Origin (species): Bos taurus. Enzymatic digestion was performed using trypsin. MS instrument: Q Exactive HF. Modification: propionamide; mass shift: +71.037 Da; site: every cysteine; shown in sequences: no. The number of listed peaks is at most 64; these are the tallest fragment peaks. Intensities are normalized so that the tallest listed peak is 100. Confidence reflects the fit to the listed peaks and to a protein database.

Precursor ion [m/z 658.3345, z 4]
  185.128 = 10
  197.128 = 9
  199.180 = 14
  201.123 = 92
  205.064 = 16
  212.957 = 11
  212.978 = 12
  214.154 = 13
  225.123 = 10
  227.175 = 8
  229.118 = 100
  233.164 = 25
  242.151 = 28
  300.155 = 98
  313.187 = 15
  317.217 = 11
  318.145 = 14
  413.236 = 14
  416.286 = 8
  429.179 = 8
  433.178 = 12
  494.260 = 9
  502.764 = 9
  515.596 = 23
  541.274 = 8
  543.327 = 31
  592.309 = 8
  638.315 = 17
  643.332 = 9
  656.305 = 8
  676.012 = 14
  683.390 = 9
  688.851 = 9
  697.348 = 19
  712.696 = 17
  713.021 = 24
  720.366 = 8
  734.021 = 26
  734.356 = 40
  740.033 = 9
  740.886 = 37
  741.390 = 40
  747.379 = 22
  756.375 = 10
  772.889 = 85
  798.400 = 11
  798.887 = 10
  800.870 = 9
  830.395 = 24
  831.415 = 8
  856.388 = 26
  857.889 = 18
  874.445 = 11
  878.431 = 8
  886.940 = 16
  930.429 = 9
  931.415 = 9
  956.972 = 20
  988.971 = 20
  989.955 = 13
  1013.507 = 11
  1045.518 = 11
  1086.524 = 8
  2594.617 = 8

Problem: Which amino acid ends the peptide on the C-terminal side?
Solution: R, that is, arginine.

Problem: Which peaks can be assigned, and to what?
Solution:
ion	m/z
y5	543.327
y7 +GM[+15.9949]	747.379
y9++ +EK	502.764
y12++ +EKD	688.851
y14++ +PA	772.889
y14+++	515.596
y15++ +D	830.395
y16++ +L	886.940
y18++ +GM[+15.9949]	988.971
y19++ +L	1045.518
y19+++	697.348
y20+++ +Q	740.033
b2 +DL	229.118
b3 +A	300.155
b4 +I	413.236
b16++	878.431
y14-CH4SO++	740.886
y15-CH4SO++	798.400
y18-CH4SO++	956.972
a2	201.123
LA internal	185.128
PV internal	197.128
GM[+15.9949] internal	205.064
IQ-CO internal	214.154
IQ internal	242.151
AIQ internal	313.187
GM[+15.9949]LD internal	433.178
y14-CH4SO++ isotope	741.390

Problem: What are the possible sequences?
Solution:
  DLAIQLGM[+15.9949]LDPAEKDEKGM[+15.9949]PVTAR	0.99

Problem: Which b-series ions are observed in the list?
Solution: b2, b3, b4 and b16.